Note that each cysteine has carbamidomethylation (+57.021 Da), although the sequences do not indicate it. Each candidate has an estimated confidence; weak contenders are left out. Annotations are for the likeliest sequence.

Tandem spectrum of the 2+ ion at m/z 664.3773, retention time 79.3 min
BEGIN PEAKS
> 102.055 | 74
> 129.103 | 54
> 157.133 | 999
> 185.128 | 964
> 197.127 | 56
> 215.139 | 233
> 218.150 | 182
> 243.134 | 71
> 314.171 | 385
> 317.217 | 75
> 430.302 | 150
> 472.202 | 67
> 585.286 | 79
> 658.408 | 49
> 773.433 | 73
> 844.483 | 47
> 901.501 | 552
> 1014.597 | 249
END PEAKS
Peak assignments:
157.133 → a2
185.128 → b2
901.501 → y9
314.171 → b3
1014.597 → y10
215.139 → internal-LE-CO
218.150 → y2
430.302 → y4
317.217 → y3
102.055 → immonium E
773.433 → y7
243.134 → internal-LE
129.103 → y1-H2O
658.408 → y6
844.483 → y8
What it could be:
1) ALEIGADEVLVAK	very high, 99%
Mods: none
Error: +0.4 ppm
Matched intensity: 95%
Backbone bonds with an ion: 9 of 12
From protein: UMP kinase (pyrH, A0ACD4B1L8)
Residues: 149-161
Precursor neutral mass: 1326.740 Da
Stretches of unproven order: A1-L2, E8-V9, A12-K13

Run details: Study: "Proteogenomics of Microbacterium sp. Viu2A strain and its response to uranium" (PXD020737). The sample was taken from Microbacterium sp. Recorded for this sample: strain: Viu2A. Protein cleavage by trypsin. Tandem mass spectra were obtained on Q Exactive HF.